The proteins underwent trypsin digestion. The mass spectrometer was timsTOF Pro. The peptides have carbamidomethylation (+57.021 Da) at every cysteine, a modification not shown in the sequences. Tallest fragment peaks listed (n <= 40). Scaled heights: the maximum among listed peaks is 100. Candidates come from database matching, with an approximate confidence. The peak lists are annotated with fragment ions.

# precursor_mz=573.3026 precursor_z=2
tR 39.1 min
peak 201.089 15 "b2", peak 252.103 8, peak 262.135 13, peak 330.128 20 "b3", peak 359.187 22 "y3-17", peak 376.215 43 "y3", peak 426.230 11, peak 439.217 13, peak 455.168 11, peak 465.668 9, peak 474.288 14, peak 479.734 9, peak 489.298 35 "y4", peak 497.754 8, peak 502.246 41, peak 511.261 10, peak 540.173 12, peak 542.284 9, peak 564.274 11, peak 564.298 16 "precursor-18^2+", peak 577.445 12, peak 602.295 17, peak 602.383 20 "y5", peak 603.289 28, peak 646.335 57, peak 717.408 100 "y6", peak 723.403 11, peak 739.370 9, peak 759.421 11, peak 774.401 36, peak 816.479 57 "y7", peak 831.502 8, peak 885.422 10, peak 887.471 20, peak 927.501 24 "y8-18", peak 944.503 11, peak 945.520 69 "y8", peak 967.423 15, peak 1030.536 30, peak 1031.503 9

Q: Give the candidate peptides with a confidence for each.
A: AEEVDLLQTK
Probability: 99%

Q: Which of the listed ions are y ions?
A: y3, y4, y5, y6, y7 and y8.

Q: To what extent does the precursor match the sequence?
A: Since the calculated m/z is 573.3061, the error works out to -6.0 ppm.

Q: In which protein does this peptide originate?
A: Structural maintenance of chromosomes protein (SMC2, F1MY41), residues 723 to 732.

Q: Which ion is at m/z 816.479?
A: The ion y7 gives the peak at m/z 816.479; it corresponds to the last 7 residues (VDLLQTK), charge 1+.